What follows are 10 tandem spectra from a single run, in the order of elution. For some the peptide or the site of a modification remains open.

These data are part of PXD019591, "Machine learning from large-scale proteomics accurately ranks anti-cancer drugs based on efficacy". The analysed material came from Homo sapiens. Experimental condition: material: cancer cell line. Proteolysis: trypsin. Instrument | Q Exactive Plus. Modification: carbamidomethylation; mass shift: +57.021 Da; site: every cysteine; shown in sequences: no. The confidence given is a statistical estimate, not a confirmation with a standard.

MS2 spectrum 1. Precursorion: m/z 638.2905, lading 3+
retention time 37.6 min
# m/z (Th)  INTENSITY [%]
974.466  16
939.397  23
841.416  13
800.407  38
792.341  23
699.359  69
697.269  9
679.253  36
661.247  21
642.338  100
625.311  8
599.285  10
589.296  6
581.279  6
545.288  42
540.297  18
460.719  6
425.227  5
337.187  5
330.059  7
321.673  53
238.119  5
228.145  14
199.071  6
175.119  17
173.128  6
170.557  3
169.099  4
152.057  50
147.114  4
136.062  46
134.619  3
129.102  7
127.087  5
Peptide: RAS(+79.97)QSSLESSTGPPCIR [good, 85%] or RASQS(+79.97)SLESSTGPPCIR [speculative, 10%]
The site of the modification is ambiguous.
Bond coverage: 8 of 16
Matched peaks (first sequence):
175.119  y1
228.145  b2
321.673  y5²⁺
425.227  b4-H3PO4
545.288  y4
599.285  b6-H3PO4
625.311  y5-NH3
642.338  y5
679.253  b6-H2O
697.269  b6
699.359  y6
792.341  b7-H2O
800.407  y7
841.416  b8-H3PO4
939.397  b8
974.466  y9

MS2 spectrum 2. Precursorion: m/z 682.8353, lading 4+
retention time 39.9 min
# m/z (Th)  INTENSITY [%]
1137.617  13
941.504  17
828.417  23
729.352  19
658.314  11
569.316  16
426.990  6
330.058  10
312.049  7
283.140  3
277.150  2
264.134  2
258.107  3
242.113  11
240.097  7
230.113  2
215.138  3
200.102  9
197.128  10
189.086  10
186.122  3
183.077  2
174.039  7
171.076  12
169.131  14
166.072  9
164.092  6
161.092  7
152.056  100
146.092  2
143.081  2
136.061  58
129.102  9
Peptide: no reliable match

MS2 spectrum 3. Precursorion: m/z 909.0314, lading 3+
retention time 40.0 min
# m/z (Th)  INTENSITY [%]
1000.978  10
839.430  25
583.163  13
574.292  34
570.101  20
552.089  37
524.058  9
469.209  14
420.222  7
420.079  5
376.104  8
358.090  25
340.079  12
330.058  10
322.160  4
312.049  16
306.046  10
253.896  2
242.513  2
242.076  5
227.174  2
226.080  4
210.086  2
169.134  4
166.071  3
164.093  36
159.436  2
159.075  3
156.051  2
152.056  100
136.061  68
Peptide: ASS(+79.97)DGEGTM(+15.99)SRPASVDGSPVS(+79.97)PSTNR [tentative, 45%] or AS(+79.97)SDGEGTM(+15.99)SRPASVDGSPVS(+79.97)PSTNR [speculative, 5%]
The site of the modification is ambiguous.
Matched peaks (first sequence):
159.075  b2
322.160  y6-H3PO4²⁺
420.222  y8-H3PO4²⁺
469.209  y8²⁺
574.292  y5
839.430  y8-H3PO4
1000.978  y20-H3PO4²⁺

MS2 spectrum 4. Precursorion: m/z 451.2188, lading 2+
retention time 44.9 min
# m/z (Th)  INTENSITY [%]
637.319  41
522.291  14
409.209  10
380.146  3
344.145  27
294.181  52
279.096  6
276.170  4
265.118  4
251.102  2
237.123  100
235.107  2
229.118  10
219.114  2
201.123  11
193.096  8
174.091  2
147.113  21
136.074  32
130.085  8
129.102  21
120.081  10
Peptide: SYEEVFK [fair, 65%]
Matched peaks:
120.081  Imm-F
129.102  y1-H2O
130.085  y1-NH3
136.074  Imm-Y
147.113  y1
251.102  b2
276.170  y2-H2O
294.181  y2
380.146  b3
522.291  y4

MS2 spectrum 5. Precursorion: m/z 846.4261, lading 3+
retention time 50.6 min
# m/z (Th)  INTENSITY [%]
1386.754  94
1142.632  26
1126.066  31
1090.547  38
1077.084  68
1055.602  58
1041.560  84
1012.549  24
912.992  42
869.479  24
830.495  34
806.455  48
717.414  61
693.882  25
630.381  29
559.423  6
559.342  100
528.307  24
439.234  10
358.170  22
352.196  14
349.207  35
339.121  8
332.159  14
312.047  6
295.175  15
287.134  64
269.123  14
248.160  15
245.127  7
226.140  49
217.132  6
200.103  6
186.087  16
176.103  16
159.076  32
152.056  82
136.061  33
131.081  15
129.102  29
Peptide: TGQAGSLSGS(+79.97)PKPFSPQLSAPITTK [good, 95%]
Bond coverage: 13 of 24
Matched peaks:
129.102  y1-H2O
131.081  a2
159.076  b2
186.087  GQ internal
200.103  QA internal
217.132  PF-CO internal
245.127  PF internal
248.160  y2
269.123  b3-H2O
287.134  b3
332.159  PFS internal
349.207  y3
358.170  b4
528.307  y10²⁺
559.342  y5
630.381  y6
693.882  y13²⁺
717.414  y7
806.455  y15²⁺
830.495  y8
869.479  y17-H3PO4²⁺
912.992  y18-H3PO4²⁺
1041.560  y21-H3PO4²⁺
1055.602  y10
1077.084  y22-H3PO4²⁺
1090.547  y21²⁺
1126.066  y22²⁺
1142.632  y11
1386.754  y13

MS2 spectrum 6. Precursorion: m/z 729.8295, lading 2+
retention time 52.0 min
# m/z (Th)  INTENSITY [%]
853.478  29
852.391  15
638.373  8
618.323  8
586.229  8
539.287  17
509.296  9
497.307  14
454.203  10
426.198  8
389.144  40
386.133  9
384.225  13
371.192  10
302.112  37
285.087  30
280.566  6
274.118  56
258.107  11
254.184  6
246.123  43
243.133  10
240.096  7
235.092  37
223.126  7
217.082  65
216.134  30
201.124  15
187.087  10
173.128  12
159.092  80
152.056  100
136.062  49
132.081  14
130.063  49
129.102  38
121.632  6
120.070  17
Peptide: SKS(+79.97)VIEQVSWDT [good, 85%] or S(+79.97)KSVIEQVSWDT [speculative, 10%]
The site of the modification is ambiguous.
Bond coverage: 3 of 11
Matched peaks (first sequence):
159.092  Imm-W
216.134  b2
217.082  y2-H2O
235.092  y2
371.192  IEQ internal
384.225  b4-H3PO4
389.144  SWD internal
497.307  b5-H3PO4
852.391  b7
853.478  b8-H3PO4

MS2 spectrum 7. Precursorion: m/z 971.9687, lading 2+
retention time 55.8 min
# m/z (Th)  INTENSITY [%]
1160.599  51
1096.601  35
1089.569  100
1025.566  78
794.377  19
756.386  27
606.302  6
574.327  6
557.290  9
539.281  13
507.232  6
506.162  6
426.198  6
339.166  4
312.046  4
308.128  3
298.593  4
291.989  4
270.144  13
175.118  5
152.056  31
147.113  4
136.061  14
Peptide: S(+79.97)LSSSLQAPVVSTVGM(+15.99)QR [speculative, 35%] or SLS(+79.97)SSLQAPVVSTVGM(+15.99)QR [speculative, 25%] or SLSSS(+79.97)LQAPVVSTVGM(+15.99)QR [speculative, 20%] or SLSS(+79.97)SLQAPVVSTVGM(+15.99)QR [speculative, 5%]
The site of the modification is ambiguous.
Matched peaks (first sequence):
175.118  y1
270.144  b3-H3PO4
507.232  y4
557.290  b6-H3PO4
606.302  y5
756.386  b8-H3PO4
794.377  y7
1025.566  y10-CH4SO
1089.569  y10
1096.601  y11-CH4SO
1160.599  y11

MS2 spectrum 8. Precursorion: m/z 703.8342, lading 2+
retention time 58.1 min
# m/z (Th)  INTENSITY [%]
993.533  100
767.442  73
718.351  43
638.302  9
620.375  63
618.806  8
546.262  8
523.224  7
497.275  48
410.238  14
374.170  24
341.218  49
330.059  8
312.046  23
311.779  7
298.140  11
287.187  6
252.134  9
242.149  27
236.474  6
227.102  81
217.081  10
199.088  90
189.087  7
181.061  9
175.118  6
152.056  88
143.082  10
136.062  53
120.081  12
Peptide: no peptide assigned

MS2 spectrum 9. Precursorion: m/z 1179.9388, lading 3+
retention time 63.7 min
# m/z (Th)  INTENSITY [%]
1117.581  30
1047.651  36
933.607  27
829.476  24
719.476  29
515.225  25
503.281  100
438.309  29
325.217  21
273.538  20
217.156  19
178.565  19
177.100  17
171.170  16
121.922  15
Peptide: KPVLPALTINPTIAEGPS(+79.97)PTSEGASEANLVDLQK [speculative, 30%] or KPVLPALTINPTIAEGPSPTSEGAS(+79.97)EANLVDLQK [speculative, 10%] or KPVLPALTINPTIAEGPSPTS(+79.97)EGASEANLVDLQK [speculative, 10%]
The site of the modification is ambiguous.
Matched peaks (first sequence):
325.217  b3
438.309  b4
503.281  y4
719.476  b7
829.476  y7
933.607  b9
1047.651  b10

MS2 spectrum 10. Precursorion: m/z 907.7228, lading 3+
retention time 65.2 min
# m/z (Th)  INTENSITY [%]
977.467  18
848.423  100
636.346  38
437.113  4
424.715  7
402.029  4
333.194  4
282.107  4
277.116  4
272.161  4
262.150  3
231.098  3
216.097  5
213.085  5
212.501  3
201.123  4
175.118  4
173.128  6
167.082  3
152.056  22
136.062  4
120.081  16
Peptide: TGIPS(+79.97)GDELDSFETNTEPDFNISR [speculative, 30%] or TGIPSGDELDS(+79.97)FETNTEPDFNISR [speculative, 30%] or TGIPSGDELDSFET(+79.97)NTEPDFNISR [speculative, 20%] or TGIPSGDELDSFETNT(+79.97)EPDFNISR [speculative, 10%]
The site of the modification is ambiguous.
Matched peaks (first sequence):
120.081  Imm-F
173.128  IS-CO internal
175.118  y1
201.123  IS internal
213.085  PD internal
216.097  TN internal
231.098  ET internal
262.150  y2
272.161  b3
277.116  FE internal
424.715  y7²⁺
636.346  y5
848.423  y7
977.467  y8